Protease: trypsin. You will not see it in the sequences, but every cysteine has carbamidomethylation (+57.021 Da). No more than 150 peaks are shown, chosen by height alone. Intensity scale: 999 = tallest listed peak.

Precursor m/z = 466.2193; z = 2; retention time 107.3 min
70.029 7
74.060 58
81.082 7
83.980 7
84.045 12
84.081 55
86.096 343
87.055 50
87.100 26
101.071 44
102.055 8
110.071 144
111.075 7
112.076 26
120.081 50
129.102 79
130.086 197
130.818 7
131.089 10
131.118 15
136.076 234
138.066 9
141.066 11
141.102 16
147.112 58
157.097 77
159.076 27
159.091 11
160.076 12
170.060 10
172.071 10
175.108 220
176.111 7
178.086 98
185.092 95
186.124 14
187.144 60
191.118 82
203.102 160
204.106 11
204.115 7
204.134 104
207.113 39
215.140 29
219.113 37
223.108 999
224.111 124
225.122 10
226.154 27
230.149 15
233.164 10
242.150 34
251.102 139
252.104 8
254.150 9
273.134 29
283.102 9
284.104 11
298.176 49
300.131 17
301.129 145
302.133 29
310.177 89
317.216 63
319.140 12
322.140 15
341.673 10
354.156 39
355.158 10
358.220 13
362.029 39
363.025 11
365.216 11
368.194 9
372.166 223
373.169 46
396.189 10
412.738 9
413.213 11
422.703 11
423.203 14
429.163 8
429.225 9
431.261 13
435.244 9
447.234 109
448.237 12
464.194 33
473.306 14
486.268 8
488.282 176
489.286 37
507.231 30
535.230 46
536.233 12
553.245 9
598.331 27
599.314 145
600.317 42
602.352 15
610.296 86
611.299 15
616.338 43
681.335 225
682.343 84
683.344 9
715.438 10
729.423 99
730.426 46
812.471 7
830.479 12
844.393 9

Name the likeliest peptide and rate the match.
SYAYHYK
Assignment confidence: 0.99

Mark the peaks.
84.08 = imm. K-NH3 | 110.07 = imm. H | 111.08 = imm. H iso1 | 129.10 = y1-H2O | 130.09 = y1-NH3 | 131.09 = y1-NH3 iso1 | 136.08 = imm. Y | 147.11 = y1 | 223.11 = a2 | 224.11 = a2 iso1 | 251.10 = b2 | 252.10 = b2 iso1 | 273.13 = internal-YH-CO | 301.13 = internal-YH | 302.13 = internal-YH iso1 | 310.18 = y2 | 322.14 = b3 | 372.17 = internal-AYH | 373.17 = internal-AYH iso1 | 422.70 = y6^2+ | 429.23 = y3-H2O | 447.23 = y3 | 448.24 = y3 iso1 | 464.19 = internal-YHY | 535.23 = internal-YAYH | 536.23 = internal-YAYH iso1 | 610.30 = y4 | 611.30 = y4 iso1 | 681.34 = y5 | 682.34 = y5 iso1 | 683.34 = y5 iso2 | 844.39 = y6